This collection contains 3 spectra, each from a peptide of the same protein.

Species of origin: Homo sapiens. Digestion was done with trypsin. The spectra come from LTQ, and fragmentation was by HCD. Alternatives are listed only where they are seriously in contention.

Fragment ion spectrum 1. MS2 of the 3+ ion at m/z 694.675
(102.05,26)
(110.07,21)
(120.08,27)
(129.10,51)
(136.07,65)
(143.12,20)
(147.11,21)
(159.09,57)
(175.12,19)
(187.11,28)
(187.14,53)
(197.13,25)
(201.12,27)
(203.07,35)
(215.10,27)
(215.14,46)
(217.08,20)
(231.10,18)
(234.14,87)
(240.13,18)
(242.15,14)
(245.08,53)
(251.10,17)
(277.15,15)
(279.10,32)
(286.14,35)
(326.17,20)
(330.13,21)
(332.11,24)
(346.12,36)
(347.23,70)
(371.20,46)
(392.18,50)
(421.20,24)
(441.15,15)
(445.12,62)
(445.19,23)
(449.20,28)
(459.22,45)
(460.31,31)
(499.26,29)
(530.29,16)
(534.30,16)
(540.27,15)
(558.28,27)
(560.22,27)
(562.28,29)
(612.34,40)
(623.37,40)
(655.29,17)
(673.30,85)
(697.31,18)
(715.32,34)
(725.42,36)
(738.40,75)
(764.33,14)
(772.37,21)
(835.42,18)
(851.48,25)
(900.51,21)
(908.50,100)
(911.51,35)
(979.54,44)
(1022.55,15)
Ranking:
  LTEDVDVSDEAGLDYLLSK (prob. 0.99)
Explained peaks:
y1 +K 147.11
y2 +S 234.14
y3 +L 347.23
y4 +L 460.31
y5 +Y 623.37
y6 +D 738.40
y7 +L 851.48
y8 +G 908.50
y9 +A 979.54
b2 +LT 215.14
b5 +EDV 558.28
b6 +D 673.30
b7 +V 772.37
y1-H2O 129.10
b2-H2O 197.13
b3-H2O 326.17
b5-H2O 540.27
b6-H2O 655.29
a2 187.14
internal VS 187.11
internal LS 201.12
internal SD 203.07
internal DV 215.10
internal ED-CO 217.08
internal TE 231.10
internal AGL 242.15
internal ED 245.08
internal DY-CO 251.10
internal YL 277.15
internal DY 279.10
internal GLD 286.14
internal DVD 330.13
internal SDE 332.11
internal TED 346.12
internal LDY 392.18
internal TEDV 445.19
internal GLDY 449.20
Imm-E 102.05
Imm-Y 136.07

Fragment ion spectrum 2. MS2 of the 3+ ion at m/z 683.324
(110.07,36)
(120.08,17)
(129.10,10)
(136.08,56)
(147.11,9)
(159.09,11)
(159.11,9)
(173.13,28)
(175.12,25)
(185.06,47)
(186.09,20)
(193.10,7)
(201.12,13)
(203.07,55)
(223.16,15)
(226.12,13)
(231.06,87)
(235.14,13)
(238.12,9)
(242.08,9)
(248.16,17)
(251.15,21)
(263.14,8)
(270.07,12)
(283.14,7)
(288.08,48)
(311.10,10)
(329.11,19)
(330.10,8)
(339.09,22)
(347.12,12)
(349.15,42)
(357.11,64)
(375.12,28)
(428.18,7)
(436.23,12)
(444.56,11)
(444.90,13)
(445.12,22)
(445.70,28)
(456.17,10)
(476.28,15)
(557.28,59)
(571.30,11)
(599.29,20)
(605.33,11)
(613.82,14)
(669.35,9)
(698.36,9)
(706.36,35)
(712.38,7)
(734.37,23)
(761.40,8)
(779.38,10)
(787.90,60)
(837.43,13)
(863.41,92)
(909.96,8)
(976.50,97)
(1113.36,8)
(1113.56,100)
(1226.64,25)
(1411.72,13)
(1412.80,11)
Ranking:
  DDGSVYGQIHIEEESTIR (prob. 0.99)
Explained peaks:
y1 +R 175.12
y4 +STI 476.28
y5 +E 605.33
y6 +E 734.37
y7 +E 863.41
y8 +I 976.50
y9 +H 1113.56
y9^2+ 557.28
y10 +I 1226.64
y10^2+ 613.82
y12 +GQ 1411.72
y12^2+ 706.36
y13^2+ +Y 787.90
y14^2+ +V 837.43
b2 +DD 231.06
b3 +G 288.08
b4 +S 375.12
y13-NH3^2+ 779.38
b3-H2O 270.07
b4-H2O 357.11
b5-H2O 456.17
a2 203.07
a4 347.12
internal GQ 186.09
internal IH-CO 223.16
internal VY-CO 235.14
internal IH 251.15
internal VY 263.14
internal YGQ 349.15
internal GQIH 436.23
Imm-H 110.07
Imm-Y 136.08

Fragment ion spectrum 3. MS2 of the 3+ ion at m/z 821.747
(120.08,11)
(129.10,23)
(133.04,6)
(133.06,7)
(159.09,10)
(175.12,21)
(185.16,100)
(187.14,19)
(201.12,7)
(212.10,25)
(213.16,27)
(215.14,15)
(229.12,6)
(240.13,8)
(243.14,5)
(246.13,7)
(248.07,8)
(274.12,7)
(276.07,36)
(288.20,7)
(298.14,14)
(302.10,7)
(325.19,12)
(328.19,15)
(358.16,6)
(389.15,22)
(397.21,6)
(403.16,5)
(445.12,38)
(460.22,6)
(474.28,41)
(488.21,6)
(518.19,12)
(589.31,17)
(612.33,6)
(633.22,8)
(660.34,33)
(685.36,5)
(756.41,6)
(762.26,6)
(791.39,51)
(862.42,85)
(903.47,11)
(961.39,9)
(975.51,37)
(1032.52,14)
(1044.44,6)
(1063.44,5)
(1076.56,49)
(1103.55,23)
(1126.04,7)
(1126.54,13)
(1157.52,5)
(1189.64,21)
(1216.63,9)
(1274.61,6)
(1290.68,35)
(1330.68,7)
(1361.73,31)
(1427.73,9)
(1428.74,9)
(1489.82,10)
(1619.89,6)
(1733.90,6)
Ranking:
  VIDC[Carbamidomethyl]LEDEKATLTLAMADWLR (prob. 0.99)
Explained peaks:
y1 +R 175.12
y2 +L 288.20
y3 +W 474.28
y4 +D 589.31
y5 +A 660.34
y6 +M 791.39
y7 +A 862.42
y8 +L 975.51
y9 +T 1076.56
y10 +L 1189.64
y11 +T 1290.68
y12 +A 1361.73
y13 +K 1489.82
y15 +DE 1733.90
y19^2+ 1126.04
b2 +VI 213.16
b3 +D 328.19
b4 +C[Carbamidomethyl] 488.21
a2 185.16
a4 460.22
internal TL-CO 187.14
internal ID-CO 201.12
internal TL 215.14
internal ID 229.12
internal LE 243.14
internal C[Carbamidomethyl]L-CO 246.13
internal DC[Carbamidomethyl]-CO 248.07
internal C[Carbamidomethyl]L 274.12
internal DC[Carbamidomethyl] 276.07
internal LED 358.16
internal IDC[Carbamidomethyl] 389.15
internal C[Carbamidomethyl]LE 403.16
internal DC[Carbamidomethyl]LE 518.19
Imm-C(cam) 133.04
Imm-W 159.09
y19^2+ isotope 1126.54

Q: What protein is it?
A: Synemin (SYNM, O15061).